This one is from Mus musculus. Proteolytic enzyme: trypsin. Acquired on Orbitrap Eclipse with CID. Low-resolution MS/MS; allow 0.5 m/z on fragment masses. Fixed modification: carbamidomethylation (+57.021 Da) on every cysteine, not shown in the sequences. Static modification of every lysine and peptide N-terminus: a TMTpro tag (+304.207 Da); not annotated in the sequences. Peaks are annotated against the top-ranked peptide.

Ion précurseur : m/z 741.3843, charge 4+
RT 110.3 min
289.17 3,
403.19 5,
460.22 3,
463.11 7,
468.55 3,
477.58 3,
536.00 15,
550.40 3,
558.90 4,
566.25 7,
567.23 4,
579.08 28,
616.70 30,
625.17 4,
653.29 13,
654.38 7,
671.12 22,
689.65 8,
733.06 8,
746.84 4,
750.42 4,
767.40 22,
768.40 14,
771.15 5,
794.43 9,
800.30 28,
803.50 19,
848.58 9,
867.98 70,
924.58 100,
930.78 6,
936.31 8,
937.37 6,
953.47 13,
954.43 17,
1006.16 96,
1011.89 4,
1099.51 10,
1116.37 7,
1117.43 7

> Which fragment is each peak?
y2: 289.17
y3: 403.19
y8²⁺: 558.90
y4: 566.25
y4 isotope: 567.23
y5: 653.29
y5 isotope: 654.38
b10²⁺: 689.65
y6-NH3: 750.42
y6: 767.40
y6 isotope: 768.40
b12-NH3²⁺ or b12-H2O²⁺: 794.43
b13²⁺ or y21³⁺: 867.98
b6: 924.58
y7-NH3: 936.31
y7-NH3 isotope: 937.37
y7: 953.47
y8-NH3: 1099.51
y8: 1116.37

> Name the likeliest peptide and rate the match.
GIIQHAPNLENIELYWNSYNNR
Assignment confidence: firm

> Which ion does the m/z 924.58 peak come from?
The m/z 924.58 peak is b6, meaning the first 6 residues (GIIQHA), charge 1+.

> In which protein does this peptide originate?
Protein NDRG2 (Ndrg2, Q9QYG0), residues 219 to 240.

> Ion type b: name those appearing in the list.
b6 and b10.

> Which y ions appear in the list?
y2, y3, y4, y5, y6, y7 and y8.